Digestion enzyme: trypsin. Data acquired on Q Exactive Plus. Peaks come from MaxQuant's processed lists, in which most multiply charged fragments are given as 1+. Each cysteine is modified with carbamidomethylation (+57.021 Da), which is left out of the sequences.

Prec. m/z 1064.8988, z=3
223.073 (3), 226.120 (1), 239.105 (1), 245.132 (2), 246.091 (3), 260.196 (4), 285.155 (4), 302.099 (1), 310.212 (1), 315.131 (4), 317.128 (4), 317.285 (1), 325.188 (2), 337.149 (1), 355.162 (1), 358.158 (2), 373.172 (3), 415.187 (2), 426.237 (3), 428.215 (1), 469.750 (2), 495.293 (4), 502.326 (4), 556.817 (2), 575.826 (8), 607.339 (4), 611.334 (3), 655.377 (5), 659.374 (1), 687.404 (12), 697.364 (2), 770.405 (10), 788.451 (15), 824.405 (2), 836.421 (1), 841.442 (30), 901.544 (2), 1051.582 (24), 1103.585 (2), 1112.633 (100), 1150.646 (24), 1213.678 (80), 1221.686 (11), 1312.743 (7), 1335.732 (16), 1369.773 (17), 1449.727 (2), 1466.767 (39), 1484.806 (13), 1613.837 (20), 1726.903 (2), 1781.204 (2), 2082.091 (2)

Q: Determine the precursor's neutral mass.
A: Evaluating 3 × (m/z − 1.00728) gives 3191.675 Da.

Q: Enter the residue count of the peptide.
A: Its length is 30 residues.

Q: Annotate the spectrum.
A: y2 +LK at 260.196, y4 +EL at 502.326, y6 +GQ at 687.404, y7 +T at 788.451, y8 +L at 901.544, y10 +PN at 1112.633, y10++ at 556.817, y11 +T at 1213.678, y11++ at 607.339, y12 +V at 1312.743, y13 +G at 1369.773, y14 +D at 1484.806, y15 +E at 1613.837, y16 +I at 1726.903, b6 at 655.377, b7 +D at 770.405, b8 +A at 841.442, b9++ +P at 469.750, b10 +L at 1051.582, b11 +V at 1150.646, b11++ at 575.826, b12 +A at 1221.686, b13 +N at 1335.732, b14 +M at 1466.767, b8-NH3 at 824.405, b14-NH3 at 1449.727, internal MI at 245.132, internal NM at 246.091, internal VAN at 285.155, internal EDG at 302.099, internal PLV at 310.212, internal ANE at 315.131, internal ANM at 317.128, internal PNL at 325.188, internal EID at 358.158, internal DGVT at 373.172, internal TPNL at 426.237, internal ANEI at 428.215, internal PLVAN at 495.293

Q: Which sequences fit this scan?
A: KVANEIDAPLVANMIEDGVTPNLTGQELLK [0.99]

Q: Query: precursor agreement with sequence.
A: The deviation from the calculated m/z of 1064.8989 is -0.1 ppm.